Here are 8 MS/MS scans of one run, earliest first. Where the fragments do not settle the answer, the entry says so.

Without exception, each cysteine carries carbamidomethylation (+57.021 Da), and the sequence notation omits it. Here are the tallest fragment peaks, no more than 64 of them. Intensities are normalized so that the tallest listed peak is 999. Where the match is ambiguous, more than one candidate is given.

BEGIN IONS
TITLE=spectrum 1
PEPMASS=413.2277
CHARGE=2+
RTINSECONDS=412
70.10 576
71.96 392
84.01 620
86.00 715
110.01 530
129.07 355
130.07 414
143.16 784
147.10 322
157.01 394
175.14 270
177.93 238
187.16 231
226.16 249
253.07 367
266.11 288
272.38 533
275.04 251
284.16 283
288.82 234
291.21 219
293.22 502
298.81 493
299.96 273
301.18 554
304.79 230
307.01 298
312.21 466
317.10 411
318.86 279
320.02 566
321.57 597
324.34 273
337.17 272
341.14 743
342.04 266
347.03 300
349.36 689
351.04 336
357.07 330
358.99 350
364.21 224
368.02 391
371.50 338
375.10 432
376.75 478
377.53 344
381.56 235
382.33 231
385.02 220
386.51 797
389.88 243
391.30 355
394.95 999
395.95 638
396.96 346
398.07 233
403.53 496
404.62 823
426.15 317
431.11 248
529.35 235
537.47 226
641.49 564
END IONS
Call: AGPATSPPK [moderate]
Fragment annotation:
y1 147.10
y3 341.14
y5 529.35
y7++ 349.36
b2 129.07
b3 226.16
prec-H2O++ 404.62
imm. P 70.10

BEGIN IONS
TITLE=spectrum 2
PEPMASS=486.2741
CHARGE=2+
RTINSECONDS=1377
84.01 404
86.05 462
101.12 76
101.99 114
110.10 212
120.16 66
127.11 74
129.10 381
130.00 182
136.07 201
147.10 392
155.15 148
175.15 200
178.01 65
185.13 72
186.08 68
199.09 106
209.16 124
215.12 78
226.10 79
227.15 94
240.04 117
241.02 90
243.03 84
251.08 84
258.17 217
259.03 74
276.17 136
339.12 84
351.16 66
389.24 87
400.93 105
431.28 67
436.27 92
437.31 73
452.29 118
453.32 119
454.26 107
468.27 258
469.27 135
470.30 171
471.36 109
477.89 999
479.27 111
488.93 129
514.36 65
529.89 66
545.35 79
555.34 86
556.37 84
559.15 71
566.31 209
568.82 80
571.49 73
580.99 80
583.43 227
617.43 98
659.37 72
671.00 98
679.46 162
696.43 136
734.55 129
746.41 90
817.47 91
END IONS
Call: KEEPVLEK [moderate]
Fragment annotation:
y1 147.10
y2 276.17
y3 389.24
b2 258.17
b5 583.43
b6 696.43
y1-H2O 129.10
y4-H2O 470.30
b5-NH3 566.31
b6-NH3 679.46
a1 101.12
a5 555.34
imm. L/I 86.05

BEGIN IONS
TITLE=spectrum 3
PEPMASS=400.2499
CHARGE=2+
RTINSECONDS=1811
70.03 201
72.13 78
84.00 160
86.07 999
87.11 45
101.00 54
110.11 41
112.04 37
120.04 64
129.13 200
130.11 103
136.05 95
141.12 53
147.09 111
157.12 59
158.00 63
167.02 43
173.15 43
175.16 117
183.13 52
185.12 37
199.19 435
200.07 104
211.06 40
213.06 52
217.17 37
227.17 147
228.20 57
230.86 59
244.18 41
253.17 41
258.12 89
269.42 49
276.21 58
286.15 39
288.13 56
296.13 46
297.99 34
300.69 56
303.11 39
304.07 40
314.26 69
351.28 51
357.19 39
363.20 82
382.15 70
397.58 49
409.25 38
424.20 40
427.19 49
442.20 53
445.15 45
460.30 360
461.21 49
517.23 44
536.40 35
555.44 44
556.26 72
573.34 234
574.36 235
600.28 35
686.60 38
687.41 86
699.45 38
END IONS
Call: LILPSEK [high]
Elemental formula: C37H66N8O11
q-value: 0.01
Fragment annotation:
y1 147.09
y2 276.21
y3 363.20
y4 460.30
y5 573.34
b2 227.17
y1-H2O 129.13
y2-H2O 258.12
y4-H2O 442.20
y5-NH3 556.26
a2 199.19
imm. P 70.03
y4 isotope 461.21

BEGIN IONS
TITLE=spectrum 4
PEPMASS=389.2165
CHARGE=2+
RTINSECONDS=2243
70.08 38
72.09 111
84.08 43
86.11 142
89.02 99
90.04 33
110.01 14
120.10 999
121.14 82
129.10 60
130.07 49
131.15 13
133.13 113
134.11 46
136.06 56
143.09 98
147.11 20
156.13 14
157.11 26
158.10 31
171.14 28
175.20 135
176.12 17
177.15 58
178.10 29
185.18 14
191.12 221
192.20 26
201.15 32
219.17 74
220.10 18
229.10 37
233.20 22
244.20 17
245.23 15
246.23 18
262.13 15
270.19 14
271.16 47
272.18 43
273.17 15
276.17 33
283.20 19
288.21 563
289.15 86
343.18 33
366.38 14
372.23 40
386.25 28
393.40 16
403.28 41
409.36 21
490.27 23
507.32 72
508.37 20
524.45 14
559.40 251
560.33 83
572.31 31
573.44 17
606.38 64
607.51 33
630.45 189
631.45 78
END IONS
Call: FAGVDIR [high]
Elemental formula: C35H56N10O10
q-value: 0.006
Fragment annotation:
y1 175.20
y2 288.21
y3 403.28
y5 559.40
y6 630.45
b2 219.17
b3 276.17
b5 490.27
y3-NH3 386.25
b2-H2O 201.15
a2 191.12
imm. V 72.09
imm. L/I 86.11
y5 isotope 560.33
y6 isotope 631.45

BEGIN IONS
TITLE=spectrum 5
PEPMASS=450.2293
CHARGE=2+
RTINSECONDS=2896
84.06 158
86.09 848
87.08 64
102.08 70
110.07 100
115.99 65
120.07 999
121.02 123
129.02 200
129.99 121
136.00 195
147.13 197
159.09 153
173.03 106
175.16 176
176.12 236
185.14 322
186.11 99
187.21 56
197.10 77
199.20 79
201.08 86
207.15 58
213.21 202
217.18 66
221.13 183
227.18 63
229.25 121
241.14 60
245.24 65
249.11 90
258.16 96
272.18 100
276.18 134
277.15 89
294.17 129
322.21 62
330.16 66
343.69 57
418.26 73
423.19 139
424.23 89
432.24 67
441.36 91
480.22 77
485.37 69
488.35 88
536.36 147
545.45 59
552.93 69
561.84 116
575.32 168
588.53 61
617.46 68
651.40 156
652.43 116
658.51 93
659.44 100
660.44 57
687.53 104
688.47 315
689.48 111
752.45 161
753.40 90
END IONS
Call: FTDLFEK [moderate]; alternatively FTDIFEK [very low]; alternatively SELFFEK [very low]
Fragment annotation (first sequence):
y1 147.13
y2 276.18
y3 423.19
y4 536.36
y5 651.40
y6 752.45
b2 249.11
y2-H2O 258.16
a2 221.13
prec-H2O++ 441.36
imm. L/I 86.09

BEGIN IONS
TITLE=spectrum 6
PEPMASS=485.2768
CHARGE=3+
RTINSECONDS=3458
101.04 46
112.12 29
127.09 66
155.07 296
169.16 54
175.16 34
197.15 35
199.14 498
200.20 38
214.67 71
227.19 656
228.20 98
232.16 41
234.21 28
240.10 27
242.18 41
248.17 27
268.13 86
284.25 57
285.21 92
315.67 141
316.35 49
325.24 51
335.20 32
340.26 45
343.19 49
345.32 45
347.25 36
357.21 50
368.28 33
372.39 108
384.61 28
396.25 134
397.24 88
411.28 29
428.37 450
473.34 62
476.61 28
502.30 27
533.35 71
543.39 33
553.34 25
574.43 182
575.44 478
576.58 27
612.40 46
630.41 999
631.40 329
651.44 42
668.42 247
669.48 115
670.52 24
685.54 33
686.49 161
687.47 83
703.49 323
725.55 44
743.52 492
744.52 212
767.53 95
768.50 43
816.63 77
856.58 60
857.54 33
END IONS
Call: REAPVDVLTQIGR [high]
Elemental formula: C62H108N20O20
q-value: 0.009
Fragment annotation:
y1 175.16
y2 232.16
y3 345.32
y4 473.34
y5 574.43
b3 357.21
b5 553.34
b6 668.42
b7 767.53
b2-H2O 268.13
b3-NH3 340.26
b6 isotope 669.48
b7 isotope 768.50

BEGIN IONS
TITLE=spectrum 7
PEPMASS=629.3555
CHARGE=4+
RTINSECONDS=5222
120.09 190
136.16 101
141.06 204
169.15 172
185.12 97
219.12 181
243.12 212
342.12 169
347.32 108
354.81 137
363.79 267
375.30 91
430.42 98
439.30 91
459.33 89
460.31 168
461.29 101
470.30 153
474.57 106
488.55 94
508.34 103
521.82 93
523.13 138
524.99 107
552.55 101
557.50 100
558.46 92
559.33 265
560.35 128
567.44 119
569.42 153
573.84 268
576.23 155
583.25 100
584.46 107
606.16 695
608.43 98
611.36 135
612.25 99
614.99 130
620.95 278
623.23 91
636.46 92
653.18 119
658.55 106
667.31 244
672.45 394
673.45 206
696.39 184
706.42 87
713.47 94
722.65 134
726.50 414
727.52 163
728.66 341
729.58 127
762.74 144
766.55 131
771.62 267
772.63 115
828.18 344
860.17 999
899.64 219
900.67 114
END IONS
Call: no confident match

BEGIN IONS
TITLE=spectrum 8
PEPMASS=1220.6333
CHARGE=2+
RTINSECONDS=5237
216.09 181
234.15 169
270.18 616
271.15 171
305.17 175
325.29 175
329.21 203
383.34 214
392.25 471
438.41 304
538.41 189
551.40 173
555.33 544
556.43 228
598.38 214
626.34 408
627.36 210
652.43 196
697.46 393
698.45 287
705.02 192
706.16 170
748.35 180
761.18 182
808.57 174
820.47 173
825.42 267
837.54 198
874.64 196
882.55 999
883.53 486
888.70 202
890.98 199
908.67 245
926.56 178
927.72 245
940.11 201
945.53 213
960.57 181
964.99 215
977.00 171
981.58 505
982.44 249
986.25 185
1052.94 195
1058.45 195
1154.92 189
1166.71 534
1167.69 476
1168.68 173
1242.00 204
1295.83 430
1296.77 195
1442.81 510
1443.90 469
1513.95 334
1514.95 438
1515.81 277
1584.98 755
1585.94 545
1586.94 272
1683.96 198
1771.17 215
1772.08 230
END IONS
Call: LGVEGRGESTWAGRAGLGVEPVDK [very low]
Fragment annotation:
b3 270.18
b10 986.25
b16 1584.98
b19++ 927.72
b5-H2O 438.41
b7-NH3 652.43
b16 isotope 1585.94

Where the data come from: Digestion was done with trypsin. The peptides were measured on Orbitrap Eclipse. MS2 resolution: low (0.5 m/z tolerance).